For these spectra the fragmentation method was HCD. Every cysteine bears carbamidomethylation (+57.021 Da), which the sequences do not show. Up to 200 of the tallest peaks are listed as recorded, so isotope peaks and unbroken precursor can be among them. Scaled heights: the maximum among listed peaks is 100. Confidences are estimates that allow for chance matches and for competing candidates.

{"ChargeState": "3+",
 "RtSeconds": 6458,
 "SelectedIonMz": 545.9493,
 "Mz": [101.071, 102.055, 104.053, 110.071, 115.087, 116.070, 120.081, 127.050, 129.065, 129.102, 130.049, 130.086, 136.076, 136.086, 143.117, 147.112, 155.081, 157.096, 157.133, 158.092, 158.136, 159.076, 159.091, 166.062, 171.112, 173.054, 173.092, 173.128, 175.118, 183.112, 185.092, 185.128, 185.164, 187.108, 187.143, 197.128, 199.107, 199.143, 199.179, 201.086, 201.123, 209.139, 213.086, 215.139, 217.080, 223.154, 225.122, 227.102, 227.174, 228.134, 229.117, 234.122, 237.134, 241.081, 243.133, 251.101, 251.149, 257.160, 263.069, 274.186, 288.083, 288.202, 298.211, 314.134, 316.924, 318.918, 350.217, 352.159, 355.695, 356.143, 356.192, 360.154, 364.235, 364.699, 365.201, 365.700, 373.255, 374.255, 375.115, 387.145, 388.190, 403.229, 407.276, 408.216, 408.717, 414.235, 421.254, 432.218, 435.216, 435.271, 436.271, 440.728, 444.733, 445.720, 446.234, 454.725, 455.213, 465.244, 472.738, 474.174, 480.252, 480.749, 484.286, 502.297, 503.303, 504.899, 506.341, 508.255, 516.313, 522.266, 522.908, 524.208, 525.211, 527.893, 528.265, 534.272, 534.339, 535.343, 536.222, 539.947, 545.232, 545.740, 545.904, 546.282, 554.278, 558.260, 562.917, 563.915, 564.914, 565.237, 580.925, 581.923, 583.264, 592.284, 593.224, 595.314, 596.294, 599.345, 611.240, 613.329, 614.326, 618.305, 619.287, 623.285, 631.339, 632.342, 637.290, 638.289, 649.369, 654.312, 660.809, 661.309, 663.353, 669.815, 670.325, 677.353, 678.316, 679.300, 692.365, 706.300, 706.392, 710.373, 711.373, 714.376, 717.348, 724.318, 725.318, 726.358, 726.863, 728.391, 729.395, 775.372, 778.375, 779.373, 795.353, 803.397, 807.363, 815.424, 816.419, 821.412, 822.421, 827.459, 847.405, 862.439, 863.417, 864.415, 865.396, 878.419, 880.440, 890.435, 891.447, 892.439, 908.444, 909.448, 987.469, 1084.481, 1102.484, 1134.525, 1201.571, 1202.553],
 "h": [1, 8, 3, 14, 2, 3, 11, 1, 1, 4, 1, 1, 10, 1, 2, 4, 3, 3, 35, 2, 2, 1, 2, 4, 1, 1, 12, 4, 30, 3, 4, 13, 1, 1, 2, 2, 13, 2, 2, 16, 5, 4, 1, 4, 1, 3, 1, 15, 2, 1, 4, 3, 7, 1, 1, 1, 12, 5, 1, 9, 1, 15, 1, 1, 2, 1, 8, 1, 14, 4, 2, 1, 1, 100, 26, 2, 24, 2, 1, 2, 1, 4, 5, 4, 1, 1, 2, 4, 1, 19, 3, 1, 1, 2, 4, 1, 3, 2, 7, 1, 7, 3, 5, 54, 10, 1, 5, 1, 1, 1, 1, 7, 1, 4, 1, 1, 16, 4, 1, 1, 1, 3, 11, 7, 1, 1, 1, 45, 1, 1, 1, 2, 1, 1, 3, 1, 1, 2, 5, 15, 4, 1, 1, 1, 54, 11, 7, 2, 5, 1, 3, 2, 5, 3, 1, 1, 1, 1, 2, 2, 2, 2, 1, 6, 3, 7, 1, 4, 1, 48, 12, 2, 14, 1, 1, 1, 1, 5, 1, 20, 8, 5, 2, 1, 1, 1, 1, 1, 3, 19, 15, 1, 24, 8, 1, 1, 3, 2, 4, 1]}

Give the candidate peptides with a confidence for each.
AIIHVN(deam)GDSPEEVVR (prob. 99%)

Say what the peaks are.
102.055 → Imm-E
110.071 → Imm-H
157.096 → internal-SP-CO
157.133 → a2
158.092 → y1-NH3
158.136 → a2 13C
173.054 → internal-N(deam)G
175.118 → y1
185.092 → internal-SP
185.128 → b2
199.107 → internal-PE-CO
199.143 → internal-VV
199.179 → internal-II-CO
201.123 → internal-EV-CO
209.139 → internal-HV-CO
223.154 → internal-IH-CO
227.102 → internal-PE
227.174 → internal-II
229.117 → internal-EV
237.134 → internal-HV
251.149 → internal-IH
257.160 → y2-NH3
274.186 → y2
288.083 → internal-N(deam)GD
298.211 → b3
314.134 → internal-SPE
350.217 → internal-IHV
352.159 → internal-HVN(deam)
355.695 → y6-H2O²⁺
356.143 → internal-PEE
356.192 → y6-H2O²⁺ 13C
364.235 → internal-IIH
364.699 → y6²⁺
365.201 → y6²⁺ 13C
365.700 → y6²⁺ 13C2
373.255 → y3
374.255 → y3 13C
375.115 → internal-N(deam)GDS
407.276 → a4
408.216 → y7²⁺
408.717 → y7²⁺ 13C
435.271 → b4
436.271 → b4 13C
445.720 → b9-H2O²⁺
454.725 → b9²⁺
455.213 → internal-PEEV
465.244 → internal-IHVN(deam)
484.286 → y4-H2O
502.297 → y4
503.303 → y4 13C
506.341 → a5
522.266 → y14³⁺
534.339 → b5
535.343 → b5 13C
539.947 → prec-H2O³⁺
554.278 → internal-PEEVV
592.284 → y11-H2O²⁺
613.329 → y5-H2O
623.285 → b12-H2O²⁺
631.339 → y5
632.342 → y5 13C
649.369 → b6
660.809 → y12-H2O²⁺
661.309 → y12-H2O²⁺ 13C
669.815 → y12²⁺
706.392 → b7
717.348 → y13-H2O²⁺
726.358 → y13²⁺
726.863 → y13²⁺ 13C
728.391 → y6
729.395 → y6 13C
803.397 → b8-H2O
815.424 → y7
821.412 → b8
822.421 → b8 13C
890.435 → b9-H2O
908.444 → b9
909.448 → b9 13C
987.469 → y9
1084.481 → y10-H2O
1201.571 → y11